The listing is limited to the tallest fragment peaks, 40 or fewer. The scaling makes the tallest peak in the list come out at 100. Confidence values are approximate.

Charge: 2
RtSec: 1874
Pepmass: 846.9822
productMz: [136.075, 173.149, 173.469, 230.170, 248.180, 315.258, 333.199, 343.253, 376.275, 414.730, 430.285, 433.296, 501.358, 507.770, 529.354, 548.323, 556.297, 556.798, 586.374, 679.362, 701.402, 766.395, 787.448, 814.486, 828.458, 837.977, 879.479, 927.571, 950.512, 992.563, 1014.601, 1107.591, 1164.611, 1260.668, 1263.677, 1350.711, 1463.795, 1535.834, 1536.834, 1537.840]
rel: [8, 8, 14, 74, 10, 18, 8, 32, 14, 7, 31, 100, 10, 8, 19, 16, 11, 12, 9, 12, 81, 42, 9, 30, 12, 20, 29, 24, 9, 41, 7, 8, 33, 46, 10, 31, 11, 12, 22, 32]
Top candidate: (tmt)-LSVGDIISMDGK(tmt)
ID confidence: 99%
Elemental formula: C68[13C]8H131N15[15N]2O23S
Theoretical neutral mass: 1691.9534 Da
Share of listed intensity explained: 79%
Backbone bonds with an ion: 11 of 11
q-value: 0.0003
Source protein: Endonuclease/exonuclease/phosphatase domain-containing protein (CTHT_0064350, G0SEN2)
Position in protein: 84-95
Neutral mass: 1691.950 Da
Order not fixed by the main ion series: none
Assignments:
y2	433.296
b5	701.402
cleaved tag	230.170
b10	1260.668
y5	766.395
y7	992.563
y9	1164.611
b1	343.253
b2	430.285
y11	1350.711
b6	814.486
y6	879.479
b7	927.571
prec-H2O²⁺	837.977
b3	529.354
a1	315.258
y3	548.323
y1	376.275
y4	679.362
y10	1263.677
a3	501.358
b4	586.374
y8	1107.591
b8	1014.601

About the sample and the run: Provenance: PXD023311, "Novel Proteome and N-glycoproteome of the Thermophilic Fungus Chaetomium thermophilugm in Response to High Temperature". Sample: Thermochaetoides thermophila. Sample conditions: strain: CGMCC 3.17990; material: mycelium; medium: CCM medium; time: 3 days growth; temperature: 30, 50 and 55 °C mixed in one TMT set; fraction: 8. The sample was digested using trypsin. Precursors were fragmented using HCD; instrument: Q Exactive Plus.